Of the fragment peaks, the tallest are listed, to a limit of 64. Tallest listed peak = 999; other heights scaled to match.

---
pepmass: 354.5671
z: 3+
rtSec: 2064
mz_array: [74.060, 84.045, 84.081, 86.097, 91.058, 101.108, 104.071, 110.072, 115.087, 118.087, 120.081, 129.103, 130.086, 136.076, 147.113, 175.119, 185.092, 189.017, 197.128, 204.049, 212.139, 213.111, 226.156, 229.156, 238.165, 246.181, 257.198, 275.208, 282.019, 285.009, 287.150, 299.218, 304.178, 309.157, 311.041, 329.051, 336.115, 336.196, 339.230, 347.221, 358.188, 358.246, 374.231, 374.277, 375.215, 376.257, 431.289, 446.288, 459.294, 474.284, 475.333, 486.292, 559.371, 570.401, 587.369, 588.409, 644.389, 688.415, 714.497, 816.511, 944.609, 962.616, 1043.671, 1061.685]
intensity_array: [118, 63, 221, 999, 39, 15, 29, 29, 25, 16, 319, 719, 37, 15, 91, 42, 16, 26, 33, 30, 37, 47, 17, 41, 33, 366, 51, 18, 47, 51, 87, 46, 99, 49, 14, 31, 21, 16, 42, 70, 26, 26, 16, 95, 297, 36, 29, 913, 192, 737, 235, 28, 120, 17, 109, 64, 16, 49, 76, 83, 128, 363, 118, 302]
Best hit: FRAVITKKV
Confidence: 0.99
Molecular formula: C50H88N14O11 | Precursor mass error: +3.5 ppm | Precursor neutral mass: 1060.679 Da | Residues the ladder does not order: F1-R2
Ions assigned: 74.060 is immonium T, 84.081 is immonium K-NH3, 86.097 is immonium L/I, 101.108 is immonium K, 118.087 is y_1, 120.081 is immonium F, 229.156 is y_2-NH3, 238.165 is y_4²⁺, 246.181 is y_2, 257.198 is internal KK, 287.150 is b_2-NH3, 304.178 is b_2, 336.196 is b_6-NH3²⁺, 347.221 is a_3, 358.188 is b_3-NH3, 358.246 is internal TKK, 374.277 is y_3, 375.215 is b_3, 446.288 is a_4, 474.284 is b_4, 559.371 is a_5, 570.401 is y_5-H2O, 587.369 is b_5, 588.409 is y_5, 688.415 is b_6, 816.511 is b_7, 944.609 is b_8, 1061.685 is precursor

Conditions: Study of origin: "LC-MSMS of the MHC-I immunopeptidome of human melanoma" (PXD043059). Organism(s): Homo sapiens. Conditions of this sample: extract: MHC class I immunoprecipitated peptides. Data were acquired on peptides that had not been treated with a protease. Which instrument? orbitrap.